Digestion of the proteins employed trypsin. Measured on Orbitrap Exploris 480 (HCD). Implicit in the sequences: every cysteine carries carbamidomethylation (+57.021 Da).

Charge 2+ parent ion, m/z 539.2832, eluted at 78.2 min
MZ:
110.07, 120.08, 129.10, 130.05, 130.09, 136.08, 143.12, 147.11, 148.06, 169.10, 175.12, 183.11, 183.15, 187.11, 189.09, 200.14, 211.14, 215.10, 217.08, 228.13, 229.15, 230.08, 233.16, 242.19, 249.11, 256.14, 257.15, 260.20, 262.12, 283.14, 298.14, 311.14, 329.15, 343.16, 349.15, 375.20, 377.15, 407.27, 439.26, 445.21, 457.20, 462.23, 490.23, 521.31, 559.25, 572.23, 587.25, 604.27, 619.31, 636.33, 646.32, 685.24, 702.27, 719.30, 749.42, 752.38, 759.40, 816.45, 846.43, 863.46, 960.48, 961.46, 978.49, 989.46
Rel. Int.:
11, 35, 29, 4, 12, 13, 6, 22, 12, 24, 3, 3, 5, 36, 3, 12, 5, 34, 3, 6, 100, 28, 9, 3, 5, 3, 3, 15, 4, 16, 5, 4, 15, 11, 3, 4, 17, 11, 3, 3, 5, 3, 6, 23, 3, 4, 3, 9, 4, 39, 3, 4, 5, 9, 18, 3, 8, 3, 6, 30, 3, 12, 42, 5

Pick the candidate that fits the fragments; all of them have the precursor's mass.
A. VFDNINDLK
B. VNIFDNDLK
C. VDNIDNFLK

Option C: VDNIDNFLK.

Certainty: 99%
Peak labels: imm(F) at 120.08, y1-H2O at 129.10, y1-NH3 at 130.09, y1 at 147.11, a2 at 187.11, internal NI-CO at 200.14, b2 at 215.10, internal NI at 228.13, internal DN at 230.08, y2-H2O at 242.19, y2 at 260.20, internal NF at 262.12, b3-H2O at 311.14, b3 at 329.15, internal DNI at 343.16, internal NFL at 375.20, internal DNF at 377.15, y3 at 407.27, internal NIDN at 457.20, internal IDNF at 490.23, y4 at 521.31, y5-NH3 at 619.31, y5 at 636.33, y6 at 749.42, y7-NH3 at 846.43, y7 at 863.46, y8-H2O at 960.48, y8-NH3 at 961.46, y8 at 978.49